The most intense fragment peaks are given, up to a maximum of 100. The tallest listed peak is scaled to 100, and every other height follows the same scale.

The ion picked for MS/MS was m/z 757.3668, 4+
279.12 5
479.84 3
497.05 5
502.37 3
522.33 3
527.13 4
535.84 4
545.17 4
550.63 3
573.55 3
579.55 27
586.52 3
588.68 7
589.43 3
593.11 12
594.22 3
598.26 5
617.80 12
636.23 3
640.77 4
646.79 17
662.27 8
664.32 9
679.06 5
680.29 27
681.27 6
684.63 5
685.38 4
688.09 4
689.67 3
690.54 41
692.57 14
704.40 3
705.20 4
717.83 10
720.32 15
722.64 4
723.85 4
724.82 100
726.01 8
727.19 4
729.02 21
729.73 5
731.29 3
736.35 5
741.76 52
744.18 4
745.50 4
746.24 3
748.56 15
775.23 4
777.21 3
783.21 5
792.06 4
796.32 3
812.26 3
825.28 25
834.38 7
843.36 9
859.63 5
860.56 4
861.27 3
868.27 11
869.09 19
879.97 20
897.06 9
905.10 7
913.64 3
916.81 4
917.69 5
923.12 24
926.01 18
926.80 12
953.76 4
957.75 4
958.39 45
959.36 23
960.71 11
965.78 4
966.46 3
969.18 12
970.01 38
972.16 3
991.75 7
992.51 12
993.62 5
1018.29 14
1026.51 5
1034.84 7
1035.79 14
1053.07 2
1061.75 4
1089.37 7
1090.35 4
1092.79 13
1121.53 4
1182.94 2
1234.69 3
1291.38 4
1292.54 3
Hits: {"[TMT6plex]-YEASYDMSDSGK[TMT6plex]LESLQHHEEL": "99%"}
Mods: a TMT 6/10/11-plex tag on the N-terminus and a TMT 6/10/11-plex tag on K12 | Theoretical neutral mass: 3025.4381 Da | Intensity explained: 43% | Backbone bonds with an ion: 15 of 21 | Protein: ATP-dependent 6-phosphofructokinase, platelet type (Pfkp, Q9WUA3) | Residues: 763-784 | Stretches of unproven order: Y1-E2, S10-K12, S15-Q17, E21-L22
Labelled peaks:
b6	958.39
y16^3	690.54
b4	680.29
y13^3	579.55
b5-18 or y12^2	825.28
b20^3	923.12
b6+i	959.36
y17^3	729.02
b19^3	879.97
y14^2	926.01
b14^2	1018.29
y17^2	1092.79
b3	593.11
y8	992.51
y10^2 or y14^3	617.80
y13^2	868.27
y5	664.32
b12^2	897.06
b5	843.36
b4-18	662.27
b7	1089.37
b4+i	681.27
y8+i	993.62
b9	1291.38
y4	527.13
b7+i	1090.35
y9	1121.53
b3+i	594.22
b2	522.33
b9+i	1292.54
y10	1234.69

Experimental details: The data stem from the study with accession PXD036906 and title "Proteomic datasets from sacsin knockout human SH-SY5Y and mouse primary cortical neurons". Sample origin: Mus musculus. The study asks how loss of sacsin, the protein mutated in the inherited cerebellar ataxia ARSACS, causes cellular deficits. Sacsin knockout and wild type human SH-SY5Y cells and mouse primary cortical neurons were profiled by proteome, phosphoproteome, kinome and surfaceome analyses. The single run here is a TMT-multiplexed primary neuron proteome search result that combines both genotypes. Protease used: trypsin. Fragmentation was done with CID. The fragment scans are low resolution (about ±0.5 m/z).